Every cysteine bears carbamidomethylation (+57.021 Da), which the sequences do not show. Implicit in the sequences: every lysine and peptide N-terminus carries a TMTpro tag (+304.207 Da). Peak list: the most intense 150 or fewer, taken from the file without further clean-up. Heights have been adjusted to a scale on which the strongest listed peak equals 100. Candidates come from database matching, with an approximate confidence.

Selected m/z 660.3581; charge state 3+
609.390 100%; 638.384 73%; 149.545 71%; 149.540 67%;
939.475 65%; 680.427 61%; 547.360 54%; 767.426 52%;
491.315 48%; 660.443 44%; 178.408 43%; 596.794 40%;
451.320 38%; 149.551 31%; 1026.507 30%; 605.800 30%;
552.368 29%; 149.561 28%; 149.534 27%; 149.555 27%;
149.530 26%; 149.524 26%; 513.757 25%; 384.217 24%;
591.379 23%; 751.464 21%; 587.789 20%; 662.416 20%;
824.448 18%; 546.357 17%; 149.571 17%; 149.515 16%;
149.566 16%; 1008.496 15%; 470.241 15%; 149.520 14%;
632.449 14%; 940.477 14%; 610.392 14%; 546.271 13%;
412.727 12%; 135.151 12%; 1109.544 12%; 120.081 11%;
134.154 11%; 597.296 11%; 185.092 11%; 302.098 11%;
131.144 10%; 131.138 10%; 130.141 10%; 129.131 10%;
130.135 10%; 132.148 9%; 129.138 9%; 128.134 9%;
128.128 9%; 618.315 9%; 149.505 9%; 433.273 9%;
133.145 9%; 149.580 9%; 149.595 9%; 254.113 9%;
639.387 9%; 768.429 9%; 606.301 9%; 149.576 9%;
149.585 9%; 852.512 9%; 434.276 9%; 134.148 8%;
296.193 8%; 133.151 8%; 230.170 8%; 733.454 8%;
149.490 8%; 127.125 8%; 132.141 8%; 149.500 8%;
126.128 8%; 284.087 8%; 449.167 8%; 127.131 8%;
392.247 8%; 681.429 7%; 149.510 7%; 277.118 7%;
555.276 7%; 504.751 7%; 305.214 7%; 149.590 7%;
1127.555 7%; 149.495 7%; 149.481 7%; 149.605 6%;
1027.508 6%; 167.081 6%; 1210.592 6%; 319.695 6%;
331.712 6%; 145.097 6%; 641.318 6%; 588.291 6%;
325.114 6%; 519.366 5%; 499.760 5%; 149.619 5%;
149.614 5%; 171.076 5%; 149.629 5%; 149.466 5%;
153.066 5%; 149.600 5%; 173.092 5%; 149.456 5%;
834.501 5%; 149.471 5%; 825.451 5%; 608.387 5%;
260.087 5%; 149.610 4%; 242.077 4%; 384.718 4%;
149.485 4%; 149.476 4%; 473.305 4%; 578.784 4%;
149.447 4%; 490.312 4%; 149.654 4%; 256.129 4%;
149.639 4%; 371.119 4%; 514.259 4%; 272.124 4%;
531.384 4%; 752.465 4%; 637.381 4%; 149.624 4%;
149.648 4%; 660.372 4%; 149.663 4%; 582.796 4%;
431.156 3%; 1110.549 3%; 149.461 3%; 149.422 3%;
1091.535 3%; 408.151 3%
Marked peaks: 451.320 (y1 +K), 552.368 (y2 +T), 609.390 (y3 +G), 680.427 (y4 +A), 751.464 (y5 +A), 852.512 (y6 +T), 392.247 (b1 +S), 491.315 (b2 +V), 638.384 (b3 +F), 767.426 (b4 +E), 824.448 (b5 +G), 939.475 (b6 +D), 1026.507 (b7 +S), 1127.555 (b8 +T), 591.379 (y3-H2O), 296.193 (y3-H2O^2), 662.416 (y4-H2O), 331.712 (y4-H2O^2), 733.454 (y5-H2O), 834.501 (y6-H2O), 473.305 (b2-H2O), 1008.496 (b7-H2O), 1109.544 (b8-H2O), 1210.592 (b9-H2O), 145.097 (TA-CO internal), 173.092 (TA internal), 242.077 (GDS-H2O internal), 260.087 (GDS internal), 277.118 (FE internal), 284.087 (EGD-H2O internal), 302.098 (EGD internal), 449.167 (FEGD internal), 120.081 (immonium F), 305.214 (whole tag), 126.128 (tag reporter), 127.125 (tag reporter), 127.131 (tag reporter), 128.128 (tag reporter), 128.134 (tag reporter), 129.131 (tag reporter), 129.138 (tag reporter), 130.135 (tag reporter), 130.141 (tag reporter), 131.138 (tag reporter), 131.144 (tag reporter), 132.141 (tag reporter), 132.148 (tag reporter), 133.145 (tag reporter), 133.151 (tag reporter), 134.148 (tag reporter), 134.154 (tag reporter), 135.151 (tag reporter), 610.392 (y3 iso1), 639.387 (b3 iso1), 681.429 (y4 iso1), 752.465 (y5 iso1), 768.429 (b4 iso1), 825.451 (b5 iso1), 940.477 (b6 iso1), 1027.508 (b7 iso1), 1110.549 (b8-H2O iso1)
Proposed sequence: SVFEGDSTTAAGTK
P(correct): 99%
Molecular formula: C73[13C]14H141N17[15N]4O30
Calculated monoisotopic mass: 1978.0504 Da
Error: +1.0 ppm
Matched intensity: 47%
Bonds covered: 13 of 13
Protein match: Exosome RNA helicase MTR4 (MTREX, P42285)
Taxon: Homo sapiens
Neutral mass: 1978.052 Da
Peptide ends: one end was not made by the enzyme
Order taken from the database: none

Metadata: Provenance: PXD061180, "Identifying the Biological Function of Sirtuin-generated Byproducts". Taxonomy: Homo sapiens. Experimental condition: strain: HCT116; material: cell lysate; extract: soluble fraction after 48-58 °C heat gradient; multiplexed treatments: water control, O-acetyl-ADP-ribose, ADP-ribose, nicotinamide, NAD, AMP (1 mM each). Proteolytic enzyme: trypsin. Acquisition details: instrument Orbitrap Fusion Lumos, fragmentation HCD.